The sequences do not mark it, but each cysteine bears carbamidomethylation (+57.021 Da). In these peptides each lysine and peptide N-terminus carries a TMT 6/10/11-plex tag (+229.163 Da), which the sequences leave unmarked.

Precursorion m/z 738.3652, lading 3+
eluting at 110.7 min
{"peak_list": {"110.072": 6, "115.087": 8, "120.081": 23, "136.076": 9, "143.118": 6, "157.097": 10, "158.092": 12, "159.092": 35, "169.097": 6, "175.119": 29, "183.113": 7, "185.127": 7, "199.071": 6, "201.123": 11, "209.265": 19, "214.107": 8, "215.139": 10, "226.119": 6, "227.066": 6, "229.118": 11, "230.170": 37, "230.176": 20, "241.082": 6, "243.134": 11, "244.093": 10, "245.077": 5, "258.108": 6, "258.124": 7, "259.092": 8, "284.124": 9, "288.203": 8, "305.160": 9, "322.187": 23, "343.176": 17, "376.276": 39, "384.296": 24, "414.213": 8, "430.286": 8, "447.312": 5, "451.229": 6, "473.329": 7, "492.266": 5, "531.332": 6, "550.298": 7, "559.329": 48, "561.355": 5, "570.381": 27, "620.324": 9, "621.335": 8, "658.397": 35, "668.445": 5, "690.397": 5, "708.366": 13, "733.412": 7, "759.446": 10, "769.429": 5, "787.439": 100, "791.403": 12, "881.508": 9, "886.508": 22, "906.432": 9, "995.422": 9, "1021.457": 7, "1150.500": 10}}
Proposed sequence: SLEVEVLEDDM(ox)SAVEFR, probability 99%
Mods: oxidation on M11 | Elemental formula: C92[13C]4H154N21[15N]O35S | Calculated monoisotopic mass: 2212.0772 Da | Precursor error: -1.6 ppm | Matched intensity: 57% | Backbone bonds with an ion: 11 of 16 | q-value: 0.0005 | Source protein: BOS complex subunit NOMO1 (NOMO1, Q15155) | Position in protein: 570-586 | Species: Homo sapiens | Observed mass: 2212.074 Da
Fragment ions:
ion	m/z
imm(F)	120.081
y(1)-17	158.092
y(1)	175.119
internal EV-28	201.123
internal LE-28	215.139
y(3)^2	226.119
internal ED-18	227.066
internal EV	229.118
whole tag	230.170
internal LE	243.134
internal ED	245.077
y(2)-17	305.160
y(2)	322.187
b(2)	430.286
y(3)	451.229
a(3)	531.332
y(4)	550.298
b(3)	559.329
y(5)	621.335
b(4)	658.397
y(6)	708.366
a(5)	759.446
b(5)-18	769.429
b(5)	787.439
y(7)-64	791.403
b(6)	886.508
y(8)-64	906.432
y(9)-64	1021.457
y(10)-64	1150.500

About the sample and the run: This sample is of Homo sapiens origin. Sample details: run type: fraction series; material: cells; fraction: 1. Proteins were proteolysed with trypsin. The mass spectrometer used was Q Exactive HF, with HCD as the fragmentation method.